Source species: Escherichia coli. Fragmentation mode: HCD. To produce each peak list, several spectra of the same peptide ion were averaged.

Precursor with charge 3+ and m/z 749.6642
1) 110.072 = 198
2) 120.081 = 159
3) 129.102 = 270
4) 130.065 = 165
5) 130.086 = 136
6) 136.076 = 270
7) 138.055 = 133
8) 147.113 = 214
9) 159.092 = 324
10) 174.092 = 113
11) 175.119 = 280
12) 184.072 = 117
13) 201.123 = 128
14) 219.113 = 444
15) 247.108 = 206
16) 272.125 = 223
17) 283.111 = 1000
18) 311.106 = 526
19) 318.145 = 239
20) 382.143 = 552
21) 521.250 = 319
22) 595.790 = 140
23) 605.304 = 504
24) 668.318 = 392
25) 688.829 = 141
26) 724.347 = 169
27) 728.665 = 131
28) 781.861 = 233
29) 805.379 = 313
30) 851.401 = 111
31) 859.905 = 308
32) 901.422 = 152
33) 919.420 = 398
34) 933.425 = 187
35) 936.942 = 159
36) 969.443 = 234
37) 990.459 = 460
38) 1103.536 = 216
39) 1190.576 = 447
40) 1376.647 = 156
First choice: M[Oxidation]YAM[Oxidation]GVDAWSLANHFSQMR (firm)
Modifications: oxidation on M1 and oxidation on M4
Backbone bonds with an ion: 14 of 18
Protein: Penicillin-binding protein activator LpoA (lpoA, P45464)
Taxon: Escherichia coli
Order not shown by the fragments: M1-Y2, G5-V6, S16-M18
Marked peaks: 110.072 is imm(H), 120.081 is imm(F), 136.076 is imm(Y), 159.092 is imm(W), 175.119 is y1, 201.123 is int. SL, 247.108 is b2-CH4SO, 272.125 is int. GVD, 283.111 is a2, 311.106 is b2, 318.145 is b3-CH4SO, 382.143 is b3, 521.250 is y4, 595.790 is y10++, 668.318 is y5, 688.829 is y11++, 724.347 is y12++, 781.861 is y13++, 805.379 is y6, 851.401 is y15-NH3++, 859.905 is y15++, 901.422 is y16-CH4SO++, 919.420 is y7, 933.425 is y16++, 990.459 is y8, 1103.536 is y9, 1190.576 is y10, 1376.647 is y11